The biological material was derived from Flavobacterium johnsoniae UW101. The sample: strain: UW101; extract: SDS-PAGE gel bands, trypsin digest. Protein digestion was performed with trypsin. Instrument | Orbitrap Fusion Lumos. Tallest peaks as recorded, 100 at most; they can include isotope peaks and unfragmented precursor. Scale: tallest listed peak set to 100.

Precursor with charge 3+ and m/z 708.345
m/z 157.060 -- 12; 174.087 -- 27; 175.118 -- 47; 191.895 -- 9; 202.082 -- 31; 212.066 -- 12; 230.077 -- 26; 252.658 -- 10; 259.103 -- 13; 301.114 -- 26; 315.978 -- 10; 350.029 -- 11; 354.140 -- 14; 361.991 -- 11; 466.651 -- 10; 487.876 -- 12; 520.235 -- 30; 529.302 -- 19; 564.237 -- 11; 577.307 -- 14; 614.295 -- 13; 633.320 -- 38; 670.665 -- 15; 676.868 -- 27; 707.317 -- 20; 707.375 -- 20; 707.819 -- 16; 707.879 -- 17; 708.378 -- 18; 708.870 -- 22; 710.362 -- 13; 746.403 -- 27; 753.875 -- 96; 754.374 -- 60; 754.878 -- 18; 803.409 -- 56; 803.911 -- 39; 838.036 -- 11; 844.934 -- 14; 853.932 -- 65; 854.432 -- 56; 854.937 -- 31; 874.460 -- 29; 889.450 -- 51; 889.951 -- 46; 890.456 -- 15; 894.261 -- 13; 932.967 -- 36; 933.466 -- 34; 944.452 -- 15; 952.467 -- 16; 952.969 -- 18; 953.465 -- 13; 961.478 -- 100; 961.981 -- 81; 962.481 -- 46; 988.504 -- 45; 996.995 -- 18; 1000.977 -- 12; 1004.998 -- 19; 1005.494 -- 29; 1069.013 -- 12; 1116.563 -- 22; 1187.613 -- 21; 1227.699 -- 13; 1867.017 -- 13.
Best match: NSGSATVSHEFYLVNARDR (near certain, 99%)
Modified residues: none; Formula: C90H139N29O31; Calculated mass: 2122.0192 Da; Matched intensity: 65%; Bond coverage: 10 of 18; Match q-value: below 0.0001; Source protein: RNA helicase (Fjoh_2402, A5FH88); Protein positions: 211-229; Protein's organism: Flavobacterium johnsoniae; Order taken from the database: H9-E10, F11-D18
Interpreted peaks: 174.087 a2, 175.118 y1, 202.082 b2, 259.103 b3, 354.140 SHE internal, 577.307 y9++, 614.295 y5-NH3, 633.320 y10-NH3++, 710.362 y11++, 753.875 y12++, 754.374 y12++ M+1, 754.878 y12++ M+2, 803.409 y13++, 803.911 y13++ M+1, 844.934 y14-H2O++, 853.932 y14++, 854.432 y14++ M+1, 854.937 y14++ M+2, 889.450 y15++, 889.951 y15++ M+1, 890.456 y15++ M+2, 932.967 y16++, 933.466 y16++ M+1, 952.467 y17-H2O++, 952.969 y17-H2O++ M+1, 953.465 y17-H2O++ M+2, 961.478 y17++, 961.981 y17++ M+1, 962.481 y17++ M+2, 1004.998 y18++, 1005.494 y18++ M+1
Further peaks fit a co-eluting peptide: DNAQNQLLESER, 2+, precursor 708.84. Ions: 230.077 b2, 301.114 b3, 520.235 y4, 746.403 y6, 874.460 y7, 988.504 y8, 1116.563 y9